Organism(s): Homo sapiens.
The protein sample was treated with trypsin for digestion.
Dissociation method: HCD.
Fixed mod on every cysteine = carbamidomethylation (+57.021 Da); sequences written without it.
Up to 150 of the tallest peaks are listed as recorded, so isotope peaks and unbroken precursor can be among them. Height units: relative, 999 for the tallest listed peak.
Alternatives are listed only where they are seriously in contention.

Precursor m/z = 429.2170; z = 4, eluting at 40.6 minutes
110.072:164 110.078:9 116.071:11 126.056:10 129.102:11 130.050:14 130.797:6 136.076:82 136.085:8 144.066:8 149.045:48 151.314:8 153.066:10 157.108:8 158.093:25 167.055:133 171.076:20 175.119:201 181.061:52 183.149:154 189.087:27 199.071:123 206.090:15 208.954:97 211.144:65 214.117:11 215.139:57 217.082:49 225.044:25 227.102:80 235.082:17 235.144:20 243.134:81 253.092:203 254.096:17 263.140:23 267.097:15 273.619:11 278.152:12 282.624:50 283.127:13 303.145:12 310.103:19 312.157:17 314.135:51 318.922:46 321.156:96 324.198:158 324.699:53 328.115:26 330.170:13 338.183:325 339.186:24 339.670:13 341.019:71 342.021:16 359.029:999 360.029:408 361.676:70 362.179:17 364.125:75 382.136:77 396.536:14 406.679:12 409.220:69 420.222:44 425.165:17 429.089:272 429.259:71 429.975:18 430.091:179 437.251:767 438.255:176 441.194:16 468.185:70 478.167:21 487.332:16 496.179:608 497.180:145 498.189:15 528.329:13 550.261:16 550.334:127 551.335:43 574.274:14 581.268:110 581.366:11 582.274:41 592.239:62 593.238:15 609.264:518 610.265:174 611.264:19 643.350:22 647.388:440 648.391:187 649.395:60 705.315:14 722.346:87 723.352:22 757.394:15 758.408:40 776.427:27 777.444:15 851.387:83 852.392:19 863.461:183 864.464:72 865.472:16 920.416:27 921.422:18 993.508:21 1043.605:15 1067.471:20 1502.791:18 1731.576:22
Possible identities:
* HDENILESEPIVYR (prob. 99%)
Chemical formula: C75H116N20O26 | Calculated monoisotopic mass: 1712.8370 Da | Error: +1.1 ppm | Matched intensity: 67% | Bond coverage: 12 of 13 | Source protein: Enhancer of mRNA-decapping protein 3 (EDC3, Q96F86) | Organism: Homo sapiens | Order not fixed by the main ion series: H1-D2
Peak annotations:
m/z 110.072: immonium H
m/z 136.076: immonium Y
m/z 157.108: y1-H2O
m/z 158.093: y1-NH3
m/z 175.119: y1
m/z 183.149: int(PI-CO)
m/z 189.087: int(ES-CO)
m/z 199.071: int(ES-H2O)
m/z 211.144: int(PI)
m/z 215.139: int(LE-CO)
m/z 217.082: int(ES)
m/z 227.102: int(EP)
m/z 235.082: b2-H2O
m/z 235.144: int(VY-CO)
m/z 243.134: int(LE)
m/z 253.092: b2
m/z 254.096: b2 isotope
m/z 263.140: int(VY)
m/z 314.135: int(SEP)
m/z 321.156: y2-NH3
m/z 324.198: y5++
m/z 324.699: y5++ isotope
m/z 338.183: y2
m/z 339.186: y2 isotope
m/z 361.676: b6++
m/z 362.179: b6++ isotope
m/z 364.125: b3-H2O
m/z 382.136: b3
m/z 420.222: y3-NH3
m/z 437.251: y3
m/z 438.255: y3 isotope
m/z 468.185: a4
m/z 478.167: b4-H2O
m/z 496.179: b4
m/z 497.180: b4 isotope
m/z 550.334: y4
m/z 551.335: y4 isotope
m/z 581.268: a5
m/z 582.274: a5 isotope
m/z 592.239: b5-NH3
m/z 593.238: b5-NH3 isotope
m/z 609.264: b5
m/z 610.265: b5 isotope
m/z 611.264: b5 2nd isotope
m/z 647.388: y5
m/z 648.391: y5 isotope
m/z 649.395: y5 2nd isotope
m/z 705.315: b6-NH3
m/z 722.346: b6
m/z 723.352: b6 isotope
m/z 776.427: y6
m/z 851.387: b7
m/z 852.392: b7 isotope
m/z 863.461: y7
m/z 864.464: y7 isotope
m/z 865.472: y7 2nd isotope
m/z 920.416: b8-H2O
m/z 921.422: b8-H2O isotope
m/z 1067.471: b9